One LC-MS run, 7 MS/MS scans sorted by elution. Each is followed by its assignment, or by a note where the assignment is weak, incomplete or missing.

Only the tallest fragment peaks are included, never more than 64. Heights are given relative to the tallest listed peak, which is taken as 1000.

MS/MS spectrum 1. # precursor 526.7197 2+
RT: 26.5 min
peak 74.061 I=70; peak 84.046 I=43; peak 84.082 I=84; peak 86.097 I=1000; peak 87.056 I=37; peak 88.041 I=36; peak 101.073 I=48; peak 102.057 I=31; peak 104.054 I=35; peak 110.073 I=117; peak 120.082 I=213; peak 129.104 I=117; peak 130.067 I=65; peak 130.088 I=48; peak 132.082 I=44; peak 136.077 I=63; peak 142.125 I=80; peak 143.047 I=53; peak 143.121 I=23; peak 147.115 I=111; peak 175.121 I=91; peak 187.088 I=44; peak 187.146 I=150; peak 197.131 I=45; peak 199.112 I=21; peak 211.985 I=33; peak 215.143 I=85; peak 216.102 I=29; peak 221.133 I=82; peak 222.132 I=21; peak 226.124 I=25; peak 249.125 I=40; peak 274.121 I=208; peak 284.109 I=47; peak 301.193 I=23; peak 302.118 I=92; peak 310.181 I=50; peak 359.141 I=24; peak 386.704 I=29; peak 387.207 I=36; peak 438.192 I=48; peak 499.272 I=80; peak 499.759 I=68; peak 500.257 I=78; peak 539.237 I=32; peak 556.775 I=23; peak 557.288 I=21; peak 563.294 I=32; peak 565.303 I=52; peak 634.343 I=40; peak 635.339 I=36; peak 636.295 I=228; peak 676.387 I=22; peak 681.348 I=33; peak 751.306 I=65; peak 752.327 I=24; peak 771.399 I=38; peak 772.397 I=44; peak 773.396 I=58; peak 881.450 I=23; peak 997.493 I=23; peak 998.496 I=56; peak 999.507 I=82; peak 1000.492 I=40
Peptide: DWDPTC[Carbamidomethyl]MK (0.99)
Matched intensity: 26%
Observed mass: 1051.425 Da
Order not fixed by the main ion series: D1-W2, C6-M7
Fragment assignments: {"y1+": 147.115, "y3+": 438.192, "y4+": 539.237, "y5+": 636.295, "y6+": 751.306, "b2+": 302.118, "y1-H2O+": 129.104, "y1-NH3+": 130.088, "b2-H2O+": 284.109, "a1+": 88.041, "a2+": 274.121, "imm. T": 74.061, "imm. K-NH3": 84.082, "imm. M": 104.054}

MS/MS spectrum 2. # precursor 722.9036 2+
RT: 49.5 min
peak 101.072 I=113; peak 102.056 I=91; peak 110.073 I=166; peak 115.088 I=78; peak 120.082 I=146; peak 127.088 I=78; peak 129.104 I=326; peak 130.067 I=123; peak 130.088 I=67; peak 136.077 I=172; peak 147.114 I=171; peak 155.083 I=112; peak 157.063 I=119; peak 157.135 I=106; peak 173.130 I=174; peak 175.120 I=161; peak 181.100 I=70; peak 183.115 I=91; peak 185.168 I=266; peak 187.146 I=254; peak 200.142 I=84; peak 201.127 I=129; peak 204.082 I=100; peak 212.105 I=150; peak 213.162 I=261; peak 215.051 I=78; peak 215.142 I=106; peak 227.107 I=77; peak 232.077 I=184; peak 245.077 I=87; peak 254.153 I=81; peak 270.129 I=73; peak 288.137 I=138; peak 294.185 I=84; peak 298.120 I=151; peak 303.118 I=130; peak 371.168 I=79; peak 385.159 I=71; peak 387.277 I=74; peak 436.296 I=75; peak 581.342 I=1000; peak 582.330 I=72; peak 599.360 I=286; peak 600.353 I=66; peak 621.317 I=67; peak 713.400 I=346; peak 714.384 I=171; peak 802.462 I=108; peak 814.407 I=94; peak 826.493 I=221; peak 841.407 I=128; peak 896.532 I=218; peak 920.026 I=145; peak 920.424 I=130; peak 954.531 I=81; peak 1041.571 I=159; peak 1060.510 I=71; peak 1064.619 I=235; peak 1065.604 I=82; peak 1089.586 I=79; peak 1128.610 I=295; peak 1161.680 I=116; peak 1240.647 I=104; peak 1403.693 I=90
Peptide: GPEPPAPTPLLAER (0.80); or anything else (0.20)
Observed mass: 1443.793 Da
Fragment assignments: {"y1+": 175.120, "y8+": 896.532, "y10+": 1064.619, "y11+": 1161.680, "y11++": 581.342, "b2+": 155.083, "a2+": 127.088, "prec-NH3++": 714.384, "imm. E": 102.056}

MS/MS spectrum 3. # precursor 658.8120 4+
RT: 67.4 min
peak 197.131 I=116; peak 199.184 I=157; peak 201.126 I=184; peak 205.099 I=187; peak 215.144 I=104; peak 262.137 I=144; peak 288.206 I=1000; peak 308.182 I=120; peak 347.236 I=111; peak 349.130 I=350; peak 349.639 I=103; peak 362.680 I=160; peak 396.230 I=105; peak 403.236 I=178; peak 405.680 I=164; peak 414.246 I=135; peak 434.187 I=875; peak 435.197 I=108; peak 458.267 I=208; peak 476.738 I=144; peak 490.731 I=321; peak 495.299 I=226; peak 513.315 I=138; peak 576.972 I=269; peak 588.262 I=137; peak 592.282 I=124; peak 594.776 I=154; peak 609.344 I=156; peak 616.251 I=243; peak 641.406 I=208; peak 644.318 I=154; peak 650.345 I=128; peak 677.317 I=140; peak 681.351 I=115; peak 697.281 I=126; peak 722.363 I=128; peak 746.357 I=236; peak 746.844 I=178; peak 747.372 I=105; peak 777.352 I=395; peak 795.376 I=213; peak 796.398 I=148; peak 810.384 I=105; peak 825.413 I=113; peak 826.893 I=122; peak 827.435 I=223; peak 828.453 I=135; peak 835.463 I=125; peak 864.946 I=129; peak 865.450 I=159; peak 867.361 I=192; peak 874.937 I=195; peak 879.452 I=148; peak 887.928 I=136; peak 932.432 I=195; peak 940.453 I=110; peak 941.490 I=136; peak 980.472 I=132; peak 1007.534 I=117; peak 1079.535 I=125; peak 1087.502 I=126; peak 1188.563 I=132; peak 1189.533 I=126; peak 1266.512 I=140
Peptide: GIHFC[Carbamidomethyl]HDLVSLC[Carbamidomethyl]NFHNYDN[Deamidated]LR (0.90)
Matched intensity: 34%
Observed mass: 2631.219 Da
Order not fixed by the main ion series: G1-H3, F4-D7, S10-N13, N16-D18, L20-R21
Fragment assignments: {"y2+": 288.206, "y3+": 403.236, "y6+": 795.376, "y7+": 932.432, "y13++": 826.893, "b3+": 308.182, "b7+": 867.361, "b7++": 434.187, "b8+": 980.472, "b8++": 490.731, "b9+": 1079.535, "b13++": 777.352, "y9-H2O++": 588.262}

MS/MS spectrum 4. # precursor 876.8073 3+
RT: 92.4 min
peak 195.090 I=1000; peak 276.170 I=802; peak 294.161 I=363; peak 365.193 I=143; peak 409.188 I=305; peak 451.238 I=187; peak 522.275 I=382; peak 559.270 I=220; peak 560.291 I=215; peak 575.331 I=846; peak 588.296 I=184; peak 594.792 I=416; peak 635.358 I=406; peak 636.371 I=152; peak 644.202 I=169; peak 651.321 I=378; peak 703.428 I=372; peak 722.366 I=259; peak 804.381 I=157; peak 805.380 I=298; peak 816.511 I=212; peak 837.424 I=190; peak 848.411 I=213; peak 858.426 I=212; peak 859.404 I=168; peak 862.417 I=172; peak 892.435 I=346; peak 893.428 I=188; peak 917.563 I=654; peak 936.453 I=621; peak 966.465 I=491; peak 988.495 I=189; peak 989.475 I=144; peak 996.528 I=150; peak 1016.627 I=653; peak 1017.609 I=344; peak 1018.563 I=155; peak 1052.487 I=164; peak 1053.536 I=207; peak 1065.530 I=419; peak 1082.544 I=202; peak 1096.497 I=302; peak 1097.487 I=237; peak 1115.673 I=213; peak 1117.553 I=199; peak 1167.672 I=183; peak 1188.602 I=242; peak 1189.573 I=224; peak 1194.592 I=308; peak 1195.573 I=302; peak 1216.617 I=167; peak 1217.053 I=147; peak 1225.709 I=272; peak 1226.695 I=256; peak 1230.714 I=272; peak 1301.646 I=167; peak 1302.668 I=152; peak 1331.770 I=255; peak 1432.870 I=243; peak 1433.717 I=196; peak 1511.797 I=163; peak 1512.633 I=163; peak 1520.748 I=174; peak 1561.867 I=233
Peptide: WLPSSSPVTGYRVTTTPKNGPGPTK (0.35); or anything else (0.65)
Observed mass: 2627.400 Da
Fragment assignments: {"y10+": 996.528, "b16-H2O++": 858.426}

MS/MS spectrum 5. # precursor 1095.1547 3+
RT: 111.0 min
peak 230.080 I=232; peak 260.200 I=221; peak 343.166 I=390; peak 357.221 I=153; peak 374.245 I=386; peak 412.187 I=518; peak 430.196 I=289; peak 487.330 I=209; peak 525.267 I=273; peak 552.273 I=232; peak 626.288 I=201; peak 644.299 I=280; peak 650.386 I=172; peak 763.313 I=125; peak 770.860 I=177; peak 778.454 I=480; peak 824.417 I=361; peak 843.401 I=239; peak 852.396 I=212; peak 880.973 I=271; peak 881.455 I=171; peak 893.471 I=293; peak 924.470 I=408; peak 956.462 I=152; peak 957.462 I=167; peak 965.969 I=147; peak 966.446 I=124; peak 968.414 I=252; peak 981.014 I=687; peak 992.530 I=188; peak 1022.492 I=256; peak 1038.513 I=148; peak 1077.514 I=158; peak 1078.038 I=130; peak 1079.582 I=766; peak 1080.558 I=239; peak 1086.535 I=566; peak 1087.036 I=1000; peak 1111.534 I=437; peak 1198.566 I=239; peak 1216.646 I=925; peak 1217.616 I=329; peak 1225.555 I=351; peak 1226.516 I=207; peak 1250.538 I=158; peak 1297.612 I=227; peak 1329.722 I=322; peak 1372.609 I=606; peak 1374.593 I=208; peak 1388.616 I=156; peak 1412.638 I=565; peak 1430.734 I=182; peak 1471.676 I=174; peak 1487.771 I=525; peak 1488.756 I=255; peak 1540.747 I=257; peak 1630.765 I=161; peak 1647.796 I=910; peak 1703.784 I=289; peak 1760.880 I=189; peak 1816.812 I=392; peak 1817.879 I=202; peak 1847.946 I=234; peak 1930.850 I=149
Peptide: ELDQGTPQYMENM[Oxidation]EQVFEQC[Carbamidomethyl]QQFEEK picked at isotope +2 (0.30); or ELDQGTPQYM[Oxidation]ENMEQVFEQC[Carbamidomethyl]QQFEEK picked at isotope +2 (0.30); or anything else (0.40)
These differ only in where the modification sits.
Observed mass: 3282.442 Da (M+2 peak)
Fragment assignments (first sequence): {"y4+": 552.273, "y10+": 1372.609, "y11+": 1471.676, "b6+": 644.299, "b6-H2O+": 626.288, "b8-NH3+": 852.396, "b12-H2O+": 1388.616}

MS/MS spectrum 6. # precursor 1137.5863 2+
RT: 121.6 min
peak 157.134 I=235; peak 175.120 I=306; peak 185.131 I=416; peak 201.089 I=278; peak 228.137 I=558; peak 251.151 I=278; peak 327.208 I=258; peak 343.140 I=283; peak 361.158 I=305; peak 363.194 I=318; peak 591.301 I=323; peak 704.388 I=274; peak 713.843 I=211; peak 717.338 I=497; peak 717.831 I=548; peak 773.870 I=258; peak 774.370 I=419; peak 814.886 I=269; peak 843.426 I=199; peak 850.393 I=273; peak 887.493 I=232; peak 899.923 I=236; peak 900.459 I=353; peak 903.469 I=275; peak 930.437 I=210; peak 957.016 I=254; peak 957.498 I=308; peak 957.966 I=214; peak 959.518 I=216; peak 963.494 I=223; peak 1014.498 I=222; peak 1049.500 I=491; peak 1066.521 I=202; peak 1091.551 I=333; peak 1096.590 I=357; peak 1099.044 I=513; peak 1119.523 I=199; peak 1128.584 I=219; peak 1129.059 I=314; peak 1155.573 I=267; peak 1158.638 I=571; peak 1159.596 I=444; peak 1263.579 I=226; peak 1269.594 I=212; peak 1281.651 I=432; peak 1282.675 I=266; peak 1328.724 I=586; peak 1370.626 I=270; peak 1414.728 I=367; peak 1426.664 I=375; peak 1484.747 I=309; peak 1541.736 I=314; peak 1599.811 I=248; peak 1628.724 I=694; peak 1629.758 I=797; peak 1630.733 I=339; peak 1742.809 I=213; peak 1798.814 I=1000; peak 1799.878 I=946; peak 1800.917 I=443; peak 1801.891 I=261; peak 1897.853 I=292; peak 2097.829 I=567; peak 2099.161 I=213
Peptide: C[Carbamidomethyl]TVIGGSGFLGQ[Deamidated]HMVEQLLAR (0.80); or anything else (0.20)
Observed mass: 2273.158 Da
Fragment assignments: {"y1+": 175.120, "y8+": 959.518, "y9+": 1096.590, "y11+": 1282.675, "y14+": 1599.811, "y17+": 1800.917, "y18++": 957.498, "b3+": 361.158, "b11+": 1049.500, "b3-H2O+": 343.140, "prec-H2O++": 1128.584, "prec-NH3++": 1129.059}

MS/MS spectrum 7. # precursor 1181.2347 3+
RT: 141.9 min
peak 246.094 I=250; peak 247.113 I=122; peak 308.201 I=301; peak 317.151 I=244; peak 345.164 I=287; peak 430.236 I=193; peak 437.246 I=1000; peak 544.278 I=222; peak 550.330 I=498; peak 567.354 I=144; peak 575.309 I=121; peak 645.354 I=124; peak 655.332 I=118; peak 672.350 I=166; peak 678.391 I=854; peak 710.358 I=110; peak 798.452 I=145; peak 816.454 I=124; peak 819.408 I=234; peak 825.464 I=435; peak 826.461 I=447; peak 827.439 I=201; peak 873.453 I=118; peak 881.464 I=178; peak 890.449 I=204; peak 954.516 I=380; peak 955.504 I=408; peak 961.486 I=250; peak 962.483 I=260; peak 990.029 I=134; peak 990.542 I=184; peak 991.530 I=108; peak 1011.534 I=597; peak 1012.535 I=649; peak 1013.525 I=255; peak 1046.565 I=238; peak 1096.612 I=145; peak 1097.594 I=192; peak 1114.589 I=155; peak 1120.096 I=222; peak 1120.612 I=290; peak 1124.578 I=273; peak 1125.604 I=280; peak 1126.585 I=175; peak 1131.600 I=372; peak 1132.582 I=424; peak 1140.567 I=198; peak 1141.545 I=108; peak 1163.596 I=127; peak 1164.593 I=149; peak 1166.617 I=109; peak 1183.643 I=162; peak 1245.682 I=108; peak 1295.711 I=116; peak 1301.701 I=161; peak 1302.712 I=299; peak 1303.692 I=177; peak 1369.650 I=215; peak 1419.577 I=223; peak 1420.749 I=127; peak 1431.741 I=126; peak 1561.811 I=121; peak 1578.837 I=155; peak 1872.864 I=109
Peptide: MNEGAPGDSDLETEARVPWSIMGHC[Carbamidomethyl]LRTGQAR (0.35); or anything else (0.65)
Observed mass: 3540.682 Da
Fragment assignments: {"y8+": 961.486, "y20++": 1163.596, "b2+": 246.094, "y8+ isotope": 962.483}

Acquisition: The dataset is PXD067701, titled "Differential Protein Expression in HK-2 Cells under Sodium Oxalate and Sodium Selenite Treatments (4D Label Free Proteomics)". Sample: Homo sapiens. Urea lysis, FASP trypsin digestion; nanoLC (EASY nLC 1200, 30 cm C18, 150 min gradient) on Q Exactive HF-X, data-dependent acquisition, HCD top 60. Sample details: strain: HK-2; material: cells. The digesting enzyme was trypsin. Fragmentation mode: HCD.